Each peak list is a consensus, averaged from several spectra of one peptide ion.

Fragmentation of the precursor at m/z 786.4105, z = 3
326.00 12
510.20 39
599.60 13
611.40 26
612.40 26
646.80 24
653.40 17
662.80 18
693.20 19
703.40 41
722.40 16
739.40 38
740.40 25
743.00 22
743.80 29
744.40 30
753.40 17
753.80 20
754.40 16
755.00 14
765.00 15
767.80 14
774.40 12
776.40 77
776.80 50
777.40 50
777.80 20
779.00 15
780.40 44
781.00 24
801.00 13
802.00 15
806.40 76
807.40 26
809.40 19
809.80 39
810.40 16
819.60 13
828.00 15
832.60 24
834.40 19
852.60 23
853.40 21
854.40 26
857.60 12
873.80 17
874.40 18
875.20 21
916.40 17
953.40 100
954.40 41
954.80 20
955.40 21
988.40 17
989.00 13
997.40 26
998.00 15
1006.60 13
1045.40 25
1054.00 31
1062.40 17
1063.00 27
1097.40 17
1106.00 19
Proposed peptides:
1. VGADNHVLPLDC(+57.02)ITIQTYLSK (confident)
PTMs: carbamidomethylation on C12
Chemical formula: C104H169N27O33S
Theoretical neutral mass: 2356.2097 Da
Matched intensity: 39%
Bond coverage: 8 of 20
Residues the ladder does not order: V1-V7, P9-I13, Y18-S20
Peak labels: 510.20 y4+, 611.40 y5+ +T, 739.40 y6+ +Q, 852.60 y7+ +I, 953.40 y8+ +T, 776.40 y13++, 693.20 b7+, 806.40 b8+ +L, 809.80 b15++, 1106.00 b20++, 722.40 y6-NH3+, 744.40 b14-H2O++, 753.40 b14++ or y20+++, 780.40 precursor-H2O+++, 807.40 b8+ 13C, 954.40 y8+ 13C

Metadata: In terms of species, the sample is from Danio rerio. The data were collected using CID fragmentation. The fragment scans are low resolution (about ±0.5 m/z).